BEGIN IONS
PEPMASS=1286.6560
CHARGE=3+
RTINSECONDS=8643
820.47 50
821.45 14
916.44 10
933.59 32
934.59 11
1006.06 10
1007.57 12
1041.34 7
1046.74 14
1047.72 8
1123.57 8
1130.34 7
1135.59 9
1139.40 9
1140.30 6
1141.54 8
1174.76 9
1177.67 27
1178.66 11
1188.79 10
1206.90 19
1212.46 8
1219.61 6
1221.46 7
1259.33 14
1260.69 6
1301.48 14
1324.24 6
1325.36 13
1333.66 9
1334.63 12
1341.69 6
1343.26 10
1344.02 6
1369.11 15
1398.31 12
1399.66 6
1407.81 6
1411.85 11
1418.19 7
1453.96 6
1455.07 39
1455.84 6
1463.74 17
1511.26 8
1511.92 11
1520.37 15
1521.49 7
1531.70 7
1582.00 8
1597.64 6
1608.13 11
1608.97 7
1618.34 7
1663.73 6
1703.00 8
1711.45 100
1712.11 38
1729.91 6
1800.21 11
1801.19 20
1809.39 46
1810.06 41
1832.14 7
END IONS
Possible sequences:
#1 QLPVPMMNIVNGGSHSDAPIAFQEFMILPVGATTFK, probability 0.90
Calculated mass: 3856.9354 Da | Intensity explained: 33% | Protein's organism: Staphylococcus aureus | Residues the ladder does not order: Q1-L2, P3-V10, N11-D17, A18-F22, E24-F25, P29-K36
Identified fragments:
820.47,y8
821.45,y8 iso1
933.59,y9
934.59,y9 iso1
1007.57,b9-NH3
1041.34,y19++
1046.74,y10
1047.72,y10 iso1
1123.57,b10
1139.40,b22++
1177.67,y11
1178.66,y11 iso1
1219.61,b11-H2O
1333.66,b13-H2O
1334.63,b13-NH3
1453.96,y13
1582.00,y14
1800.21,y16 or y34-H2O++
1809.39,y34++

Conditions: Species of origin: Staphylococcus aureus subsp. aureus str. Newman. Enzyme used for proteolysis: trypsin. Fragmentation used: CID. MS2 resolution: low (0.5 m/z tolerance).